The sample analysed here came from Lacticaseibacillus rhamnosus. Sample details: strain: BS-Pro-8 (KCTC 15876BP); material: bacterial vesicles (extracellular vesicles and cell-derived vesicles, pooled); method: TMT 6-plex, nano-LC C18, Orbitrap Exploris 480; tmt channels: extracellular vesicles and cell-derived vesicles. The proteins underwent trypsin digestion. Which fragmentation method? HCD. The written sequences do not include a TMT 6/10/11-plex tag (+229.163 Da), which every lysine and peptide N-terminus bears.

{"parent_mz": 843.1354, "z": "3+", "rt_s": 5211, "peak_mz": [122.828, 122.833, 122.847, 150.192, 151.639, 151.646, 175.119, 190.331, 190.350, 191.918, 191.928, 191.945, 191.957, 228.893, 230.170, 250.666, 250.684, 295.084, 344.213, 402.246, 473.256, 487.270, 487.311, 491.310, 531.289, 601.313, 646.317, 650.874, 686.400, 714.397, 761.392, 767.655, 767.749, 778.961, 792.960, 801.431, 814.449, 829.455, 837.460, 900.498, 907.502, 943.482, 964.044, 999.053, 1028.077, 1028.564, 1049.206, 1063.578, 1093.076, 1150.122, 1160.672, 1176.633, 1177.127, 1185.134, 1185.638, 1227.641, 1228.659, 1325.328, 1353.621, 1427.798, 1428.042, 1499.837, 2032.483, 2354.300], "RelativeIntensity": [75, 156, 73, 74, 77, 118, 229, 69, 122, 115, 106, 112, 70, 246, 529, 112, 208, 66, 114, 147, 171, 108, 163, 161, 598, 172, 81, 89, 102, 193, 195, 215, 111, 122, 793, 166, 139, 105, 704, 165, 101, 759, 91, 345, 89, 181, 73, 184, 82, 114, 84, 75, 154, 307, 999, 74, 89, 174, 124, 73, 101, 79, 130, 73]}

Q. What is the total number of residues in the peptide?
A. 18 residues.

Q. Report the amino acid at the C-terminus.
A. R (arginine).

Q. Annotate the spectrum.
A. y1 at 175.12 | y3 at 402.25 | y4 at 531.29 | y5 at 646.32 | y8 at 943.48 | y9²⁺ at 650.87 | y10²⁺ at 686.40 | y11 at 1499.84 | y12²⁺ at 814.45 | y14²⁺ at 907.50 | y15²⁺ at 964.04 | y16²⁺ at 1028.08 | b1 at 344.21 | b2 at 473.26 | b3 at 601.31 | b4 at 714.40 | b5 at 801.43 | b6 at 900.50 | b7 at 1028.56 | b9 at 1227.64 | b10²⁺ at 792.96 | b14²⁺ at 999.05 | b15²⁺ at 1063.58 | prec-NH3³⁺ at 837.46 | intact tag at 230.17

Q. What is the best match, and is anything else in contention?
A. NEQLSVQQAKPSLDEINR
How sure: 99%
Competing matches: none close

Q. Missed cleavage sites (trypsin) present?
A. None were missed.

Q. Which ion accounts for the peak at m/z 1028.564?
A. That's b7 at m/z 1028.564, in other words the first 7 residues (NEQLSVQ), charge 1+.